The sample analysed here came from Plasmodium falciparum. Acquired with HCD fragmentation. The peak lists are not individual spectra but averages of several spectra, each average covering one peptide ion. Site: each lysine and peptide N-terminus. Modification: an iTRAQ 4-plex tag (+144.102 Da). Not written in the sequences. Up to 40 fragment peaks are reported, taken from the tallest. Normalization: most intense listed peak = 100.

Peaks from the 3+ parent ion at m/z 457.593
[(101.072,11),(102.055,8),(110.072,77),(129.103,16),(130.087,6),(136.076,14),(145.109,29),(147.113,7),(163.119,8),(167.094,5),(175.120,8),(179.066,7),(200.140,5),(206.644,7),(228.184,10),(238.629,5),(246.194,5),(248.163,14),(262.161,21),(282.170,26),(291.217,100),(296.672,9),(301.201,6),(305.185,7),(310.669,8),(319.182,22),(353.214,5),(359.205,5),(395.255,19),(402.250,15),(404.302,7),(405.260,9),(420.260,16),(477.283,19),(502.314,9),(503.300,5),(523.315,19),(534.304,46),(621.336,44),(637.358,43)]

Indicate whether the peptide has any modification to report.
No.

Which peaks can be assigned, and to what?
imm. Q	101.072
imm. E	102.055
imm. H	110.072
cleaved tag	145.109
b3++	262.161
b1	282.170
y1	291.217
b4-NH3++	310.669
b4++	319.182
y6-NH3++	359.205
b2	395.255
y2-H2O	402.250
y2	420.260
y3	477.283
b3	523.315
y4	534.304
y5	621.336
b4	637.358

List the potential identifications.
HIQNLSGGEK
Estimated confidence: high, 99%

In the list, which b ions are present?
b1, b2, b3 and b4.

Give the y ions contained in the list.
y1, y2, y3, y4 and y5.

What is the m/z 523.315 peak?
The signal at m/z 523.315 corresponds to b3, namely the first 3 residues (HIQ), charge 1+.